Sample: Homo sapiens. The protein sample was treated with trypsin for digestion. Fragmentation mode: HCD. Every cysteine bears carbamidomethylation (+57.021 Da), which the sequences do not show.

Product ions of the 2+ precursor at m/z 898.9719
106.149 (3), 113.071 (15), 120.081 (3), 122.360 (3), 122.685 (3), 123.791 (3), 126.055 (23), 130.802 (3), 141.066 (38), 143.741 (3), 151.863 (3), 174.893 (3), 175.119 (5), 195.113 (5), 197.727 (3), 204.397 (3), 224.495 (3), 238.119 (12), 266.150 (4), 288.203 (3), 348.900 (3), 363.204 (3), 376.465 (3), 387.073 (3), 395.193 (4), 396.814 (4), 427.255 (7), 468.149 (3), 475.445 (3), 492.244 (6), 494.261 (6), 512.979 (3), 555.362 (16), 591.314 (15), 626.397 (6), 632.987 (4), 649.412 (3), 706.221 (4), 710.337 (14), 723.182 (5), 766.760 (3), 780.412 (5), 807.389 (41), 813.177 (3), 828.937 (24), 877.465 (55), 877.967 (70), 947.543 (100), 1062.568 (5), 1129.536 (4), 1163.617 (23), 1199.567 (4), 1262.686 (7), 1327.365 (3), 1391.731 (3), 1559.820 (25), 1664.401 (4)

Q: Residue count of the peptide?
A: 17 residues.

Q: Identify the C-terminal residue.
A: R = arginine.

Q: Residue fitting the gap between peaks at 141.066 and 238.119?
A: Gap of 97.053 observed, consistent with residue mass 97.053 for proline (P).

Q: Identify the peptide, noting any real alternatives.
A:
1. (carb)-PPPAEVTDPSHAPAVLR: 0.99

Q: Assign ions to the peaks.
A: 113.071 [a1], 141.066 [b1], 175.119 [y1], 195.113 [int(PP)], 238.119 [b2], 266.150 [int(PPA)], 288.203 [y2], 395.193 [int(PPAE)], 494.261 [int(PPAEV)], 555.362 [y5], 626.397 [y6], 780.412 [y15++], 828.937 [y16++], 947.543 [y9], 1062.568 [y10], 1163.617 [y11], 1262.686 [y12], 1391.731 [y13], 1559.820 [y15]

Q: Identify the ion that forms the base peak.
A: At m/z 947.543: y9, corresponding to the last 9 residues (PSHAPAVLR), charge 1+.

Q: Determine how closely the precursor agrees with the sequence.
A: The m/z calculates to 898.9681, so the error is +4.2 ppm.

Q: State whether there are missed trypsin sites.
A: It has none.

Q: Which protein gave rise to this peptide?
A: Zinc finger and BTB domain-containing protein 4 (ZBTB4, Q9P1Z0), residues 2 to 18.